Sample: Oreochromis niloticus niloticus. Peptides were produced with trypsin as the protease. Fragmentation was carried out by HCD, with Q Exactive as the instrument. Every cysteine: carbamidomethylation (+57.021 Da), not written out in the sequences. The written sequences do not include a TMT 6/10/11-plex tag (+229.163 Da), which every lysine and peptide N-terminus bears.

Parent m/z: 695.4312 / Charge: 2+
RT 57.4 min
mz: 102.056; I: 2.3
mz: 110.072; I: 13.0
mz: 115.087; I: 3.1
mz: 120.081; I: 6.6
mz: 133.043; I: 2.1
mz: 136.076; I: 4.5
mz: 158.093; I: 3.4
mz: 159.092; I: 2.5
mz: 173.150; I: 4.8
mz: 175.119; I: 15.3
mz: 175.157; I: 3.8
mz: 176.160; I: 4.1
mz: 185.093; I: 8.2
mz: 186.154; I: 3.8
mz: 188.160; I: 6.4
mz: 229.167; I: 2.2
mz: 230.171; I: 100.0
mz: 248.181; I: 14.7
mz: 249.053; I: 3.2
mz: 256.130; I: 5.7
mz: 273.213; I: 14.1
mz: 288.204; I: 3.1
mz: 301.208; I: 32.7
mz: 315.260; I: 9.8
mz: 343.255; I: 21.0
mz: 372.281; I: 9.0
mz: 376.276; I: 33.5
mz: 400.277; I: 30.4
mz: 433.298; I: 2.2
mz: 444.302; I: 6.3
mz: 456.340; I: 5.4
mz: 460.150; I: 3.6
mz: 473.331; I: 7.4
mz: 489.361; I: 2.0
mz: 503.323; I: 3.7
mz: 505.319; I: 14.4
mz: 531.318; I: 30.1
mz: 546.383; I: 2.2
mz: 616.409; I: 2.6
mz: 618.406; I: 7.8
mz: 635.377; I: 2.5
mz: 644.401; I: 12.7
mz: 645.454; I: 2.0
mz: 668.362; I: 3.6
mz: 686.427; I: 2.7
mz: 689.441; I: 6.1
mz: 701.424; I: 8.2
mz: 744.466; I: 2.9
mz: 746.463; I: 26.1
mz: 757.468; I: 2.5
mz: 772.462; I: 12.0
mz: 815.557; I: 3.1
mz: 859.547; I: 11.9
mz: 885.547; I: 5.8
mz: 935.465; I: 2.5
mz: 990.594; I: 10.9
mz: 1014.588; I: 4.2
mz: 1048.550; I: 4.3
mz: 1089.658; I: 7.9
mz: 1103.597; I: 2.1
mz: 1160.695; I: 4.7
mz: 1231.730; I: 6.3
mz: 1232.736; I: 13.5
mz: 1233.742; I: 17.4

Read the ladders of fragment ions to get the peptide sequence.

The precursor at m/z 695.4312 with charge 2+ has a neutral mass of 1388.848 Da.

Beginning at water plus a proton (19.018), read the y ions from the C-terminus:
y1 376.276: +357.258 = K(+229.16)
y2 505.319: +129.043 = E
y3 618.406: +113.087 = L/I
y4 689.441: +71.035 = A
y5 746.463: +57.022 = G
y6 859.547: +113.084 = L/I
y7 990.594: +131.047 = M
y8 1089.658: +99.064 = V
From the end of the y ladder to the whole peptide (MH+): 300.20 = A with the terminal +229.16

b series, N-terminal residue first, counted from a proton (1.007):
b1 301.208: +300.201 = A with the terminal +229.16
b2 400.277: +99.069 = V
b3 531.318: +131.041 = M
b4 644.401: +113.083 = L/I
b5 701.424: +57.023 = G
b6 772.462: +71.038 = A
b7 885.547: +113.085 = L/I
b8 1014.588: +129.041 = E
Last b ion to MH+ minus water: 357.26 = K(+229.16)

matched_peptide = AVMIGAIEK; calculated_mass = 1388.847 Da. These steps cannot tell L from I.

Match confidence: 0.99
Peak labels: 376.276 y1 | 505.319 y2 | 618.406 y3 | 689.441 y4 | 746.463 y5 | 859.547 y6 | 990.594 y7 | 1089.658 y8 | 301.208 b1 | 400.277 b2 | 531.318 b3 | 644.401 b4 | 701.424 b5 | 772.462 b6 | 885.547 b7 | 1014.588 b8 | 273.213 a1 | 372.281 a2 | 503.323 a3 | 616.409 a4 | 744.466 a6 | 686.427 parent-H2O++ | 102.056 imm E | 230.171 tag ion